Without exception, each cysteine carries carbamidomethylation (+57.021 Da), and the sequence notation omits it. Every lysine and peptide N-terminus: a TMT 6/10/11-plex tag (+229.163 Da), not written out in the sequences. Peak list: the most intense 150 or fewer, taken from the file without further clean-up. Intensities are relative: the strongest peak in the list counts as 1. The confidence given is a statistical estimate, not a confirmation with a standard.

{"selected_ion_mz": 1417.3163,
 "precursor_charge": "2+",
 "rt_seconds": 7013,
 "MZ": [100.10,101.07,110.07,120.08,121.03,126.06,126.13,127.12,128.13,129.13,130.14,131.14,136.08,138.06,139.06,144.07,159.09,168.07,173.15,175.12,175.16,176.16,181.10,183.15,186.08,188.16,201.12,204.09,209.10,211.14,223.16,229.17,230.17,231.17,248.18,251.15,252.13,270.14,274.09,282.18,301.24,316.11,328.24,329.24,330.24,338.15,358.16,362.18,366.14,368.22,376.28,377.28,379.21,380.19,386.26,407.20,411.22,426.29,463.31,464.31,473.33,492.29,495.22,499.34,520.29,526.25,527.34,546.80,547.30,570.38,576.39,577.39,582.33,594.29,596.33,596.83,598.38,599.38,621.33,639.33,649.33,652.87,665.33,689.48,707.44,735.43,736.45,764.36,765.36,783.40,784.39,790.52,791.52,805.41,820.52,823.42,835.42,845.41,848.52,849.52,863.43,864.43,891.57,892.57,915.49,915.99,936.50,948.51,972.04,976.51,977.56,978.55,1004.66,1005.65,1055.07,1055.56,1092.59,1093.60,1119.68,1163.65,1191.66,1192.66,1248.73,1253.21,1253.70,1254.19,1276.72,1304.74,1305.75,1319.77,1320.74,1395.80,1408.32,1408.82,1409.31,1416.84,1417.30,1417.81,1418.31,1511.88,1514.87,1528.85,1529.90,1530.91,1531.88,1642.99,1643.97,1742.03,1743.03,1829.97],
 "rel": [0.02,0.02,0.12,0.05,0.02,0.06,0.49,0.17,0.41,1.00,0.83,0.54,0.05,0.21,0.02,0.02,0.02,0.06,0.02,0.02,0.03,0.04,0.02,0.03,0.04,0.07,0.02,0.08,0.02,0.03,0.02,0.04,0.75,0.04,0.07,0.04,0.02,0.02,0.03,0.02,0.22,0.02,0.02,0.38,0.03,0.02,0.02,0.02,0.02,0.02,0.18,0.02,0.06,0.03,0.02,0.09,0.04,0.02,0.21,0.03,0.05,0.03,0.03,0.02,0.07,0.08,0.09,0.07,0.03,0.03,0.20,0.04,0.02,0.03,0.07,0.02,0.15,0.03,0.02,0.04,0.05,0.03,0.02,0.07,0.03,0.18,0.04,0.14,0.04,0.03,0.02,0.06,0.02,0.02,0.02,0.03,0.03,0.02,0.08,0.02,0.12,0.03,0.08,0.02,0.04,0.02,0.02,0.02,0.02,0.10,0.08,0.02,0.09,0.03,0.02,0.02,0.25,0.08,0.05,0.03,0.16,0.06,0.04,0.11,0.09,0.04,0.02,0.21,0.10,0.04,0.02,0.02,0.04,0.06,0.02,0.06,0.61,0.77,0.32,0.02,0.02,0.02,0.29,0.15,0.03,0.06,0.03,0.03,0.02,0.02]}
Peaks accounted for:
* 376.28 = y1
* 463.31 = y2
* 576.39 = y3
* 689.48 = y4
* 790.52 = y5
* 891.57 = y6
* 1004.66 = y7
* 1119.68 = y8
* 1248.73 = y9
* 1319.77 = y10
* 1529.90 = y12
* 1642.99 = y13
* 1253.21 = y21 2+
* 329.24 = b1
* 426.29 = b2
* 527.34 = b3
* 598.38 = b4
* 735.43 = b5
* 848.52 = b6
* 977.56 = b7
* 1092.59 = b8
* 1191.66 = b9
* 1304.74 = b10
* 1514.87 = b12
* 1829.97 = b15
* 915.49 = b15 2+
* 972.04 = b16 2+
* 1511.88 = y12-H2O
* 301.24 = a1
* 499.34 = a3
* 570.38 = a4
* 707.44 = a5
* 1408.32 = precursor-H2O 2+
* 183.15 = LP-CO internal
* 201.12 = LS internal
* 209.10 = AH internal
* 211.14 = LP internal
* 223.16 = HL-CO internal
* 251.15 = HL internal
* 252.13 = PTA-H2O internal
* 270.14 = PTA internal
* 282.18 = PLA internal
* 316.11 = AED internal
* 358.16 = LED internal
* 362.18 = HLE-H2O internal
* 380.19 = HLE internal
* 407.20 = PTAH internal
* 411.22 = PLAE internal
* 495.22 = HLED internal
* 520.29 = PTAHL internal
* 526.25 = PLAED internal
* 639.33 = PLAEDI internal
* 649.33 = PTAHLE internal
* 110.07 = immonium H
* 230.17 = whole tag
* 126.13 = tag reporter
* 127.12 = tag reporter
* 128.13 = tag reporter
* 129.13 = tag reporter
* 130.14 = tag reporter
* 131.14 = tag reporter
* 231.17 = whole tag 13C
* 330.24 = b1 13C
* 377.28 = y1 13C
* 464.31 = y2 13C
* 577.39 = y3 13C
* 599.38 = b4 13C
* 791.52 = y5 13C
* 849.52 = b6 13C
* 892.57 = y6 13C
* 915.99 = b15 2+ 13C
* 978.55 = b7 13C
* 1005.65 = y7 13C
* 1093.60 = b8 13C
* 1192.66 = b9 13C
* 1253.70 = y21 2+ 13C
* 1305.75 = b10 13C
* 1408.82 = precursor-H2O 2+ 13C
* 1409.31 = precursor-H2O 2+ 13C2
* 1530.91 = y12 13C
Candidate: VPTAHLEDVLPLAEDITTILSK
Assignment confidence: very strong, 99%
Lower-ranked matches: none
Chemical formula: C123[13C]8H219N27[15N]2O39; Monoisotopic mass: 2832.6254 Da; Stretches of unproven order: P11-L12

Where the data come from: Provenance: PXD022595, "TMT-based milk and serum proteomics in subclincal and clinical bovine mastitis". The specimen is from Bos taurus. Sample conditions: material: serum. For digestion, trypsin was used. The mass spectrometer was Q Exactive.